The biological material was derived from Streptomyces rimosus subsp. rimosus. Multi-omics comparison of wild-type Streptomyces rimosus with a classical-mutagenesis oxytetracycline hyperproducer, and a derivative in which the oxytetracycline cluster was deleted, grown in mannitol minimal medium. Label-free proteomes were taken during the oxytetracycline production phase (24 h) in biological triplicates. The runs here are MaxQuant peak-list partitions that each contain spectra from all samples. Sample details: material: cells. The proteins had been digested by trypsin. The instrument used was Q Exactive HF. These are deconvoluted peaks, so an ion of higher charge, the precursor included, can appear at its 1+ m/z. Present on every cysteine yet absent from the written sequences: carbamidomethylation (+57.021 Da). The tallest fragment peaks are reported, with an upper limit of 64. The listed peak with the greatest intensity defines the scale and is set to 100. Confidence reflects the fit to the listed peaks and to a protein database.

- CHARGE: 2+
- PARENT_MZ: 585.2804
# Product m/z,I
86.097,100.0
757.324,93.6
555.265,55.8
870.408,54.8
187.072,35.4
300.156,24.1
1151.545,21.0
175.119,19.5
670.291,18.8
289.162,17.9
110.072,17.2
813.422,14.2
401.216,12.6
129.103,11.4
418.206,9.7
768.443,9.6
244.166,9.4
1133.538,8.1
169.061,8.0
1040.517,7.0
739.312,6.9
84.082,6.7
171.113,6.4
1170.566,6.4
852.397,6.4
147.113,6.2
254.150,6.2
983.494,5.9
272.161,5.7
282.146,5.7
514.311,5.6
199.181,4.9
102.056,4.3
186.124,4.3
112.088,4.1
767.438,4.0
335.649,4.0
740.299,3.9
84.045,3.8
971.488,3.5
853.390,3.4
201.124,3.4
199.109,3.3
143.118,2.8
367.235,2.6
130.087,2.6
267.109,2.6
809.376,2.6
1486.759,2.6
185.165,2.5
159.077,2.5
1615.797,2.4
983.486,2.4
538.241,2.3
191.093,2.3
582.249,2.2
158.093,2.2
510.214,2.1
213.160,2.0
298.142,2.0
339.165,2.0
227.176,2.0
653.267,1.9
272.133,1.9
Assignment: EGLLSDHENR [near certain]
Mods: none; Mass error: -0.9 ppm; Intensity explained: 77%; Bond coverage: 9 of 9; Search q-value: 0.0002; Source protein: Chaperone protein HtpG (htpG, A0ABY3Z9B6); Residues: 399-408; Taxon: Streptomyces rimosus; Neutral mass: 1168.546 Da; Stretches of unproven order: none
Marked peaks: 84.05: imm(E-H2O), 86.10: imm(L/I), 102.06: a1, 110.07: imm(H), 112.09: imm(R-NH3), 143.12: int(GL-CO), 158.09: y1-NH3, 159.08: a2, 169.06: b2-H2O, 171.11: int(GL), 175.12: y1, 187.07: b2, 199.18: int(LL-CO), 201.12: int(LS), 227.18: int(LL), 267.11: int(HE), 272.13: y2-NH3, 272.16: a3, 282.15: b3-H2O, 289.16: y2, 300.16: b3, 335.65: y5++, 418.21: y3, 538.24: y4-NH3, 555.27: y4, 653.27: y5-NH3, 670.29: y5, 739.31: y6-H2O, 740.30: y6-NH3, 757.32: y6, 852.40: y7-H2O, 853.39: y7-NH3, 870.41: y7, 983.49: y8, 1040.52: y9